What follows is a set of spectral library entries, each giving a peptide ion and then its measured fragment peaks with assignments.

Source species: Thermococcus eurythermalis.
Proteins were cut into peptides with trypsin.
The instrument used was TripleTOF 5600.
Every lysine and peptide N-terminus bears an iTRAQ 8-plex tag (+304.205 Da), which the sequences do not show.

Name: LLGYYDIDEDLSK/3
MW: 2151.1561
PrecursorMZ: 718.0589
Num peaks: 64
136.073 58 immonium Y
136.082 14
141.102 12
143.102 27
145.101 29
147.109 28
163.098 20
183.150 13
197.127 18
201.122 22
201.180 56
203.186 21
205.191 14
219.193 32
221.192 18
227.097 25
245.081 13
249.158 13
297.215 13
298.142 14
298.179 16
305.206 26
305.220 16
316.132 21
395.190 17
413.165 33
417.287 13
418.293 94 b1
420.232 36
451.314 100 y1
517.365 36
531.364 14
531.389 13 b2
538.339 20
538.354 13 y2
542.204 13
548.355 22
548.372 32
567.300 16
580.348 31
583.303 21
588.409 41 b3
596.294 16
635.406 26
636.391 24
689.437 13
714.388 17
730.365 14
743.430 30
751.451 14 b4
816.500 22
816.536 14
877.454 14
887.560 26
914.539 13 b5
931.435 46
931.458 20
1006.480 17
1029.534 20
1029.569 17 b6
1059.607 18
1290.638 13
1325.630 14
1434.818 19
Confidence: 99%

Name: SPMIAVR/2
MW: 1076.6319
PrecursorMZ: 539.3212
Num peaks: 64
141.096 7
143.101 6
145.107 4
147.108 5
157.097 4
158.092 6 y1-NH3
160.087 11
163.097 15
166.101 4
175.118 32 y1
201.182 15
203.184 6
205.190 4
219.190 6
221.192 3
229.100 8
257.157 5 y2-NH3
259.091 4
274.186 3 y2
288.199 6
305.209 4 intact tag
316.130 3
317.193 4
323.180 4
342.186 7 internal-PMI
345.225 6 y3
362.235 4
374.228 17
388.251 3
392.241 21 b1
413.218 6 internal-PMIA
434.252 3
451.320 5
458.308 6 y4
505.329 4
589.347 9 y5
592.336 4 a3
620.330 14 b3
620.356 5
662.360 4
686.371 7
686.402 43 y6
686.430 9
733.428 8 b4
755.428 4
773.435 79
774.464 7
790.463 3
804.443 6
804.466 5 b5
859.473 4
911.495 4
913.522 6
929.528 15
931.536 10
932.517 3
932.569 5
933.531 14
935.529 6
935.569 4
937.532 6
937.556 6
1059.621 6
1077.636 100 precursor
Confidence: 99%

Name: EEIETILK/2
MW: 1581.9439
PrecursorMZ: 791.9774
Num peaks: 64
141.100 6
143.099 7
143.108 3
145.102 6
147.108 7
149.115 3
175.116 6
201.182 23
203.182 6
205.191 3
219.191 20
223.203 3
305.211 11 intact tag
404.275 17
434.253 18 b1
451.315 15 y1
461.299 3
489.276 8
535.296 4 a2
563.294 18 b2
564.400 9 y2
677.380 4
677.486 4 y3
778.551 4
805.426 10 b4
875.468 5
888.459 5 b5-H2O
888.497 3
906.485 3 b5
907.466 4
1001.552 5 b6-H2O
1002.534 4
1019.569 6 b6
1020.532 4
1022.512 3
1022.533 3
1095.599 4
1123.574 5
1132.641 9 b7
1149.693 4 y7
1162.613 4
1180.572 19
1180.609 16
1180.643 5
1260.749 4
1261.669 3
1278.748 3
1278.771 11
1279.644 31
1279.705 11
1279.738 17
1280.681 6
1365.680 3
1365.734 4
1365.776 3
1423.855 3
1437.735 3
1439.778 4
1439.859 4
1441.842 3
1443.829 4
1565.866 8
1583.871 100
1583.999 22
Confidence: 99%